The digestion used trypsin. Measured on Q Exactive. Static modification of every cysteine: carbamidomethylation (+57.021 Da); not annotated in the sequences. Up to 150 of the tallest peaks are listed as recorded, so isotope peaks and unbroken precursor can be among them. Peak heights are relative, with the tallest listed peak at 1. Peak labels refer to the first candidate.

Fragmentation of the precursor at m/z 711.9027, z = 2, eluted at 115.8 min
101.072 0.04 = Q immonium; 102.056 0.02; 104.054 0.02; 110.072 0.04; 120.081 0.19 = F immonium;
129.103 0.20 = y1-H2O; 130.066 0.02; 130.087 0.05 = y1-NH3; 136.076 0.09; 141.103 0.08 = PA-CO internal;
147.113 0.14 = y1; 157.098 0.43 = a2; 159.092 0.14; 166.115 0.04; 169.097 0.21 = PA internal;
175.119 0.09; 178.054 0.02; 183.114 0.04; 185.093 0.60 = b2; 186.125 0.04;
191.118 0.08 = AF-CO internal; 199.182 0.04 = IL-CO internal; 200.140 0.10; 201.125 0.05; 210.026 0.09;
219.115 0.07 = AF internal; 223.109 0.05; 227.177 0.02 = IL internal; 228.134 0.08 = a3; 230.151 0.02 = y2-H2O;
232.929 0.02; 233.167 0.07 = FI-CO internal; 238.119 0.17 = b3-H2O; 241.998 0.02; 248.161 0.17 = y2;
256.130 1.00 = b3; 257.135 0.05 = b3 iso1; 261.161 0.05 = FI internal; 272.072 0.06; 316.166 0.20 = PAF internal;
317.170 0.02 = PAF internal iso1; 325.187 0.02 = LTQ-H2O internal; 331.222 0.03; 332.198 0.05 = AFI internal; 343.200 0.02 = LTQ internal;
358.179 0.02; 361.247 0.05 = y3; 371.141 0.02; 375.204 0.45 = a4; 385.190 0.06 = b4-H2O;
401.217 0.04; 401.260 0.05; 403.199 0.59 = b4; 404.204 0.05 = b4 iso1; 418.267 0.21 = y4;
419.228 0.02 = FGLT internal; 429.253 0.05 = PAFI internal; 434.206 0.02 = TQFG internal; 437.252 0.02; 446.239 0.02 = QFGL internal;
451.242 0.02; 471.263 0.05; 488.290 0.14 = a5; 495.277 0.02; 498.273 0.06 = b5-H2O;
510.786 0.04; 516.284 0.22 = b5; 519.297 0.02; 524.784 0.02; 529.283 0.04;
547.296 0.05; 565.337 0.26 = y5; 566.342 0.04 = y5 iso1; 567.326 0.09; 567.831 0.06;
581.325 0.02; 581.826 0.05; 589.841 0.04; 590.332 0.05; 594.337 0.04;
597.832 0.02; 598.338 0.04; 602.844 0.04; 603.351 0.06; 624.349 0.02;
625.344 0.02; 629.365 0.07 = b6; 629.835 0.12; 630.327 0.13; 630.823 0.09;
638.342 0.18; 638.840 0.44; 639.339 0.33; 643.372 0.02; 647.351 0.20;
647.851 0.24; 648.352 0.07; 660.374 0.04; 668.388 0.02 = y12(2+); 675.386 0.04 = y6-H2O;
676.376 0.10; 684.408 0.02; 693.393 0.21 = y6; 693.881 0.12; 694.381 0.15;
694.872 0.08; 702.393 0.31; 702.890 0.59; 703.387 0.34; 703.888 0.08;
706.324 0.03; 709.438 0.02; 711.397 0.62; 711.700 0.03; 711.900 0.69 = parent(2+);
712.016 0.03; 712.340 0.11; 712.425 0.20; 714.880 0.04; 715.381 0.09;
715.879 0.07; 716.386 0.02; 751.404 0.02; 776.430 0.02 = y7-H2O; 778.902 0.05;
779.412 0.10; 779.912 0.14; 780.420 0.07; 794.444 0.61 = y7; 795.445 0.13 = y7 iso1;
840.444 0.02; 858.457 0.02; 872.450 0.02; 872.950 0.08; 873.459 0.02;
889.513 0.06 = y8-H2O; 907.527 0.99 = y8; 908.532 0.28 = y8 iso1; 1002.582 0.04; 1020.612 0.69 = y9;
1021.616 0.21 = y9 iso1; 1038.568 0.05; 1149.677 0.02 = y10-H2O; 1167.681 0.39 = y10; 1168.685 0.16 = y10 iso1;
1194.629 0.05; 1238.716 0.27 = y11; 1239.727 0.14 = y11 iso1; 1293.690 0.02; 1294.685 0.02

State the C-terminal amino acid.
The residue is lysine (K).

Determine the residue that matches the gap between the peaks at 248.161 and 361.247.
The residue mass of leucine or isoleucine (L/I) is 113.084, which matches the gap of 113.086.

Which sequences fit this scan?
SPAFILTQFGLTK
Chance of being right: 0.99

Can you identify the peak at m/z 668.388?
m/z 668.388: y12(2+), the last 12 residues (PAFILTQFGLTK), charge 2+.

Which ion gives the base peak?
The ion observed at m/z 256.130 is b3. It represents the first 3 residues (SPA), charge 1+.

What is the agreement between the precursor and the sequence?
The m/z calculates to 711.9032, so the error is -0.7 ppm.

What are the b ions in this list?
b2, b3, b4, b5 and b6.